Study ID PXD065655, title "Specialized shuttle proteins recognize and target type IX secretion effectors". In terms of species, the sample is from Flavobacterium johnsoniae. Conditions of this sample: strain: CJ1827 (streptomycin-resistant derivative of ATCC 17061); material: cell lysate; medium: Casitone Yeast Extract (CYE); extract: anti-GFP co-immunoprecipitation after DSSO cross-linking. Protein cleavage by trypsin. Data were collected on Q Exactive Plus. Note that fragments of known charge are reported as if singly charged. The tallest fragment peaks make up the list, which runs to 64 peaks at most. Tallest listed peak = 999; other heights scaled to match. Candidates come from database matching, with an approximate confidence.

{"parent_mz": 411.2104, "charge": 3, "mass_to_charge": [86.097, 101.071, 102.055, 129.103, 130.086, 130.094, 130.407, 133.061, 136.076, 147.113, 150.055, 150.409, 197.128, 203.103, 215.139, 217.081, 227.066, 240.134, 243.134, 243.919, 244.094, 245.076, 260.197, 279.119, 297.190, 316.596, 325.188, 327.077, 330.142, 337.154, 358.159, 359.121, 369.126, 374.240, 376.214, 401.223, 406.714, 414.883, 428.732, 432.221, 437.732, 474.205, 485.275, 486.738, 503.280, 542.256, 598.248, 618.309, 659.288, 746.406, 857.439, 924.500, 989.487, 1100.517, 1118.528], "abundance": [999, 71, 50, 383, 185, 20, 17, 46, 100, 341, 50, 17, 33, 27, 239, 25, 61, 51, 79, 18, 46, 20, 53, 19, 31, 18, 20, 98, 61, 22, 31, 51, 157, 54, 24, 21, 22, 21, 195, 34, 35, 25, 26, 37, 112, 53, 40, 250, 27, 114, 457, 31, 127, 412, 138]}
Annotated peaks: 147.113 -> y(1) +K, 260.197 -> y(2) +I, 374.240 -> y(3) +N, 503.280 -> y(4) +E, 618.309 -> y(5) +D, 746.406 -> y(6) +K, 437.732 -> y(7)++ +Q, 989.487 -> y(8) +D, 1118.528 -> y(9) +E, 243.134 -> b(2) +LE, 358.159 -> b(3) +D, 129.103 -> y(1)-H2O, 130.086 -> y(1)-NH3, 485.275 -> y(4)-H2O, 857.439 -> y(7)-NH3, 428.732 -> y(7)-H2O++, 486.738 -> y(8)-NH3++, 1100.517 -> y(9)-H2O, 215.139 -> a(2), 217.081 -> int. ED-CO, 227.066 -> int. ED-H2O, 244.094 -> int. DQ, 245.076 -> int. ED, 359.121 -> int. DEN, 86.097 -> immonium L/I, 101.071 -> immonium Q, 102.055 -> immonium E
Call: LEDQKDENIK
Confidence: high
Modified residues: none | Molecular formula: C51H86N14O21 | Mass error: +0.1 ppm | Share of listed intensity explained: 81% | Backbone bonds with an ion: 9 of 9 | Precursor neutral mass: 1230.609 Da